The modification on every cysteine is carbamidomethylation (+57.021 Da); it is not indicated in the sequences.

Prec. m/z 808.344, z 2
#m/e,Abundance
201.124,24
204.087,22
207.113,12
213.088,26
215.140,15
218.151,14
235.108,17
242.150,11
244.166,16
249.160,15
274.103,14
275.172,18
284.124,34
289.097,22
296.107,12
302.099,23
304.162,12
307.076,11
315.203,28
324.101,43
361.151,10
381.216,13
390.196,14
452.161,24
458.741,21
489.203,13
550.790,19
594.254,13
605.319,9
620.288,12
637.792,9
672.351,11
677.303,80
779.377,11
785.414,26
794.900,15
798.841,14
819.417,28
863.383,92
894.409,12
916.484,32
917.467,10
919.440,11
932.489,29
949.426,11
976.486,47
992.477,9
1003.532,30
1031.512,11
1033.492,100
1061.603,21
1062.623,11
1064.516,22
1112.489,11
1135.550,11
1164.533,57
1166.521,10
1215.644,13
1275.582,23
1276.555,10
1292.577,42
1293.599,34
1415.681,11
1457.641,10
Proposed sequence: YCQMGLWGNMAER (0.99)
Calculated mass: 1614.6741 Da
Explained intensity: 36%
Bond coverage: 7 of 12
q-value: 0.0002
Precursor neutral mass: 1614.673 Da
Order taken from the database: Y1-C2, G5-L6, N9-A11, E12-R13
Matched peaks:
1033.49 → y9
863.38 → y7
677.30 → y6
1164.53 → y10
324.10 → b2
1292.58 → y11
452.16 → b3
1275.58 → y11-NH3
296.11 → a2
620.29 → y5
304.16 → y2
637.79 → y11-H2O(2+)

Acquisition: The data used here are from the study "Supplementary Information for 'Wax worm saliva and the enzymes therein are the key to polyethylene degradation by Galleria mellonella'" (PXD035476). organism=Galleria mellonella. Conditions of this sample: material: saliva; time: larva; medium: beeswax. Digest: trypsin. Instrument for these spectra: Q Exactive HF.